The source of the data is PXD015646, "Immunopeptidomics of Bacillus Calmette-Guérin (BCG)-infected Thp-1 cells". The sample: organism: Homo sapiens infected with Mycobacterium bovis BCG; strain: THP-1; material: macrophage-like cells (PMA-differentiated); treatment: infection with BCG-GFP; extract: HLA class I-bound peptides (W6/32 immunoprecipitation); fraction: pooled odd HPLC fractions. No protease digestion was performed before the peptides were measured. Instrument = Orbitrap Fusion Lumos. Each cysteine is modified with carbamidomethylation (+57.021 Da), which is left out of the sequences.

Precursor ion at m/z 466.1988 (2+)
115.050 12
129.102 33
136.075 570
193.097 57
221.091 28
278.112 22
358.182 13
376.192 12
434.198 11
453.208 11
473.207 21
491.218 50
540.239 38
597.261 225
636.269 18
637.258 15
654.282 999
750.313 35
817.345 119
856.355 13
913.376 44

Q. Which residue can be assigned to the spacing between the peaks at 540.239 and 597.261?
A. The gap amounts to 57.022; the matching residue is glycine (G) at residue mass 57.021.

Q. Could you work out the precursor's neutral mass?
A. 930.383 Da. Working: subtract the proton mass 1.00728 from the m/z, then multiply by 2.

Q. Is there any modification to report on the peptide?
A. No modification to report.

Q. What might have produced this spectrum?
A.
  GGYGGSRDY | secure

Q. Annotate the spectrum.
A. b2 115.050 | imm(Y) 136.075 | GY-28 internal 193.097 | GY internal 221.091 | b3 278.112 | GGSR internal 358.182 | y3 453.208 | y4 540.239 | y5 597.261 | y6-18 636.269 | y6-17 637.258 | y6 654.282 | b8 750.313 | y7 817.345 | y8-18 856.355